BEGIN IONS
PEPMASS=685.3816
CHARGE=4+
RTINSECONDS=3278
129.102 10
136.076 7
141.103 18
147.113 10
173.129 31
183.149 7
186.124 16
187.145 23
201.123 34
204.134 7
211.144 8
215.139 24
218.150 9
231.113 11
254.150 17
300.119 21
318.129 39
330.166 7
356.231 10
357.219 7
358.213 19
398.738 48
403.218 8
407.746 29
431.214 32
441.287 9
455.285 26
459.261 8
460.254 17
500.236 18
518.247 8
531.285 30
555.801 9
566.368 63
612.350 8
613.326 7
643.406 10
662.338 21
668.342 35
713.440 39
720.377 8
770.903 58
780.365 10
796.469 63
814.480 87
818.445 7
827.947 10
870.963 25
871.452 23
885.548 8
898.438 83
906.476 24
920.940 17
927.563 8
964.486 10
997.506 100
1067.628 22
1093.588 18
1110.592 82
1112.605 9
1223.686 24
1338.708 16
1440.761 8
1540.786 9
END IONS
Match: [Carbamidomethyl]-KVAPLFTLASITTDIIVTEHANQAK [more likely than not]; or K[Carbamidomethyl]VAPLFTLASITTDIIVTEHANQAK [less likely]
Species: Homo sapiens
Observed mass: 2737.497 Da
Labelled peaks (best match):
997.51 y(9)
814.48 b(7)
898.44 y(8)
1110.59 y(10)
566.37 b(5)
796.47 b(7)-H2O
770.90 y(14)^2
398.74 b(7)-H2O^2
713.44 b(6)
318.13 int. TTD
668.34 y(6)
201.12 y(2)-NH3
431.21 int. ITTD
531.29 y(5)
407.75 b(7)^2
455.29 b(8)-H2O^2
870.96 y(16)^2
215.14 int. TL
906.48 y(17)^2
1223.69 y(11)
187.15 int. TL-CO
1067.63 b(10)-H2O
300.12 int. TTD-H2O
358.21 int. PLF
460.25 y(4)
1338.71 y(12)
186.12 b(1)
129.10 y(1)-H2O
147.11 y(1)
356.23 b(3)
780.37 y(7)-NH3
1540.79 y(14)
218.15 y(2)
555.80 y(10)^2
720.38 y(13)^2
612.35 y(11)^2
211.14 int. PL
927.56 b(8)
403.22 int. SITT
459.26 int. PLFT
330.17 int. TDI
183.15 int. PL-CO
818.45 y(15)-H2O^2
357.22 b(6)^2

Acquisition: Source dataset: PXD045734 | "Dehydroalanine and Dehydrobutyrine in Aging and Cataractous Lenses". Material from Homo sapiens was analysed. Lens regions homogenized and split into water-soluble, urea-soluble and urea-insoluble fractions; reduced, alkylated, trypsin-digested, STAGE-tip cleaned; nanoLC C18 90-min gradient, Q Exactive Plus, data-dependent HCD MS/MS. Experimental condition: material: lens fiber cells; extract: urea-insoluble fraction. enzyme=trypsin. Fragmentation used: HCD.